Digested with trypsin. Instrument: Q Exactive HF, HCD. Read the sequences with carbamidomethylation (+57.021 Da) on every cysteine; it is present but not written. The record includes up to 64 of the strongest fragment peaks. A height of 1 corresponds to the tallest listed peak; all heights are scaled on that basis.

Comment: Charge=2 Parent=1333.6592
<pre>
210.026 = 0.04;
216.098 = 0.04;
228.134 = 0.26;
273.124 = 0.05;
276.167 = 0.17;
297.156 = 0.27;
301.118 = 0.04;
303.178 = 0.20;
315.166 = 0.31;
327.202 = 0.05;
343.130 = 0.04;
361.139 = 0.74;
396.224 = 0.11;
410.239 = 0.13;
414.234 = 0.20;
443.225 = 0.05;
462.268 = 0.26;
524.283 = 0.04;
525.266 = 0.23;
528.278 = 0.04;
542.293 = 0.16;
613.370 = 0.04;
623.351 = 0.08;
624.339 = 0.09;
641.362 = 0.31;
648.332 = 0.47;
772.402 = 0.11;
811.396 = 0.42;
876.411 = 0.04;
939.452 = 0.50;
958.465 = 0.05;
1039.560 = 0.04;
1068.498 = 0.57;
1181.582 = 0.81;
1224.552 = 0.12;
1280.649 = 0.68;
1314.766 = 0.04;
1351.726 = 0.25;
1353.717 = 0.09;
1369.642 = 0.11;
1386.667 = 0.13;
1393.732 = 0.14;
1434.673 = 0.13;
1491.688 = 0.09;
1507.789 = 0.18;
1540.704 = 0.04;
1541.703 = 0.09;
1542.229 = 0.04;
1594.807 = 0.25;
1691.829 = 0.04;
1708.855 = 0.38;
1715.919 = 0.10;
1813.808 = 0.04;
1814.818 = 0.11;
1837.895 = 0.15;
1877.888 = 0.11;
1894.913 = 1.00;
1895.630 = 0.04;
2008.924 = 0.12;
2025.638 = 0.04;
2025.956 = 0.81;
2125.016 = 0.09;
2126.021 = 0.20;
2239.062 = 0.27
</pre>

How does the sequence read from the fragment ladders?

The precursor at m/z 1333.6592, charge 2+, has a neutral mass of 2665.304 Da.

y series (read from the C-terminus; start 19.018, water plus a proton):
y2 276.167: +257.149 = a gap (could be E + K, or R + T, in either order)
y4 462.268: +186.101 = a gap (could be S + V, in either order)
y(n) 648.332: +186.064 = a gap (could be W, or A + D, or E + G, in either order)
y(n) 811.396: +163.064 = Y
y(n) 939.452: +128.056 = Q
y(n) 1068.498: +129.046 = E
y(n) 1181.582: +113.084 = L/I
y(n) 1280.649: +99.067 = V
y(n) 1393.732: +113.083 = L/I
y(n) 1507.789: +114.057 = N
y(n) 1594.807: +87.018 = S
y(n) 1708.855: +114.048 = N
y(n) 1837.895: +129.040 = E
y(n) 1894.913: +57.018 = G
y(n) 2025.956: +131.043 = M
y(n) 2125.016: +99.060 = V
y(n) 2239.062: +114.046 = N
Remaining mass between the last y ion and MH+: 427.25 = an unread stretch

The b series is read from the N-terminus and starts from a proton (1.007):
b2 228.134: +227.127 = a gap (could be A + R, or L/I + N, or Q + V, in either order)
b3 315.166: +87.032 = S
b5 542.293: +227.127 = a gap (could be A + R, or L/I + N, or Q + V, in either order)
b6 641.362: +99.069 = V
b7 772.402: +131.040 = M
b(n) 958.465: +186.063 = a gap (could be W, or A + D, or E + G, in either order)
b(n) 1386.667: +428.202 = an unread stretch

b 315.166 plus y 2239.062 differs from the neutral mass plus two protons by 113.09 = L/I

These singly charged ions give only part of the sequence: <227.127>SLNVMGENSNLVLEQY<186.064><186.101><257.149>. L = Leu or Ile.

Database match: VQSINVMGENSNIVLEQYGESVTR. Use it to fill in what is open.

227.127: VQ, 227.127 by calculation
186.064: GE, 186.064 by calculation
186.101: SV, 186.100 by calculation
257.149: TR, 257.149 by calculation
Total: 2665.302 Da calculated, 2665.304 Da from the precursor.

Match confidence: firm, 99%
Marked peaks: 216.098 (internal QS); 228.134 (b2); 276.167 (y2); 297.156 (b3-H2O); 315.166 (b3); 327.202 (internal INV); 410.239 (b4-H2O); 414.234 (internal SINV); 443.225 (internal QSIN); 462.268 (y4); 524.283 (b5-H2O); 525.266 (b5-NH3); 542.293 (b5); 613.370 (a6); 623.351 (b6-H2O); 624.339 (b6-NH3); 641.362 (b6); 648.332 (y6); 772.402 (b7); 811.396 (y7); 939.452 (y8); 958.465 (b9); 1068.498 (y9); 1181.582 (y10); 1280.649 (y11); 1369.642 (b13-NH3); 1386.667 (b13); 1393.732 (y12); 1507.789 (y13); 1594.807 (y14); 1691.829 (y15-NH3); 1708.855 (y15); 1837.895 (y16); 1877.888 (y17-NH3); 1894.913 (y17); 2008.924 (y18-NH3); 2025.956 (y18); 2125.016 (y19); 2126.021 (y19 M+1); 2239.062 (y20)